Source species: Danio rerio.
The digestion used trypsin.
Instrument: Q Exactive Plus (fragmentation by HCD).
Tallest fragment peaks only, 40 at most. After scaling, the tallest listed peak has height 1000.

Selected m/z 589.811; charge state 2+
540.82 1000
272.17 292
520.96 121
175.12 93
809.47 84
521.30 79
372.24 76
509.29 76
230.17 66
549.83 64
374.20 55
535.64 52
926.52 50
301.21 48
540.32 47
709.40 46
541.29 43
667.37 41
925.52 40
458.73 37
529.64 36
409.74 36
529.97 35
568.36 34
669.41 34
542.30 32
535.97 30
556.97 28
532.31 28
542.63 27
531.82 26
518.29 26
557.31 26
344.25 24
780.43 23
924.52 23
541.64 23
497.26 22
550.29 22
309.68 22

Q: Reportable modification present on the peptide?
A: Yes, it is modified: a TMT 6/10/11-plex tag on the N-terminus and phosphorylation on S7.

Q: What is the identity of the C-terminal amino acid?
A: Arginine, symbol R.

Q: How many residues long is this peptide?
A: Peptide length = 9 residues.

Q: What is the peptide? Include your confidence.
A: {"[+229.1629]-AAPVTAS[+79.9663]PR": "99%"}

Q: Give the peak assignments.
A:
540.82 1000 precursor-H3PO4(2+)
272.17 292 y2
520.96 121 ?
175.12 93 y1
809.47 84 b7-H3PO4
521.30 79 ?
372.24 76 b2
509.29 76 ?
230.17 66 whole tag
549.83 64 ?
374.20 55 ?
535.64 52 ?
926.52 50 ?
301.21 48 b1
540.32 47 ?
709.40 46 y7-H3PO4
541.29 43 ?
667.37 41 ?
925.52 40 ?
458.73 37 ?
529.64 36 ?
409.74 36 ?
529.97 35 ?
568.36 34 b4
669.41 34 b5
542.30 32 ?
535.97 30 ?
556.97 28 ?
532.31 28 ?
542.63 27 ?
531.82 26 ?
518.29 26 ?
557.31 26 ?
344.25 24 a2
780.43 23 y8-H3PO4
924.52 23 ?
541.64 23 ?
497.26 22 ?
550.29 22 ?
309.68 22 ?

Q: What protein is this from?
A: Metadherin a (mtdha, A0A2R8QJH1), residues 75 to 83.

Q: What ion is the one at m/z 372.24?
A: Peak m/z 372.24 -> b2: the first 2 residues (AA), charge 1+.